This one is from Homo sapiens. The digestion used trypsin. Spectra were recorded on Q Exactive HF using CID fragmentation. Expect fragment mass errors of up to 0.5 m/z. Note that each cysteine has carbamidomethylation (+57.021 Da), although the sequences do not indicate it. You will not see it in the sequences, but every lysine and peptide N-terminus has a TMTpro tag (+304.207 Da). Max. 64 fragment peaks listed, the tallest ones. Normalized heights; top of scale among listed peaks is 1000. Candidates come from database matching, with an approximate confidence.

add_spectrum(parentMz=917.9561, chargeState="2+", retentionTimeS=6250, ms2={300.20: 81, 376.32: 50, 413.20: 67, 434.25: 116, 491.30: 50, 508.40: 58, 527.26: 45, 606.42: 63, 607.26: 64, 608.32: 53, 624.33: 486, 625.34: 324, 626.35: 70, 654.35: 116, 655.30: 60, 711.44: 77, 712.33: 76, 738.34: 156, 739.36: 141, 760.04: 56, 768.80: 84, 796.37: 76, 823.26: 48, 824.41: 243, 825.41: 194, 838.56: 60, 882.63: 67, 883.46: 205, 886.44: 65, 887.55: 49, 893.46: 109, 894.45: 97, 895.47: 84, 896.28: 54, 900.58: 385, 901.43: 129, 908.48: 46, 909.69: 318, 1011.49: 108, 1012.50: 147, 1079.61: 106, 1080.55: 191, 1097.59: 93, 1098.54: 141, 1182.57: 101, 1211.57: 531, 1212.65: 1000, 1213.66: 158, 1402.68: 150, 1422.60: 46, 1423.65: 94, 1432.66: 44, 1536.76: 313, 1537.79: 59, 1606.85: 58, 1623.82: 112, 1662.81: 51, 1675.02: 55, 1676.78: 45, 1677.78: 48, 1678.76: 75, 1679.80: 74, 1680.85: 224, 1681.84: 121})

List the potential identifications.
EGYGLSWNPNLSGH [0.99]

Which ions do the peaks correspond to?
y3: 300.20
y4: 413.20
y5: 527.26
y6: 624.33
y7: 738.34
y9: 1011.49
b1: 434.25
b2: 491.30
b3: 654.35
b4: 711.44
b5: 824.41
b7: 1097.59
b8: 1211.57
b10: 1422.60
b13: 1679.80
y6-NH3: 607.26
b6-H2O: 893.46
b7-H2O: 1079.61
b7-NH3: 1080.55
b13-NH3: 1662.81
a5: 796.37
a6: 883.46
b3 iso1: 655.30

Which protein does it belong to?
Histone-binding protein RBBP4 (RBBP4, Q09028), residues 179 to 192.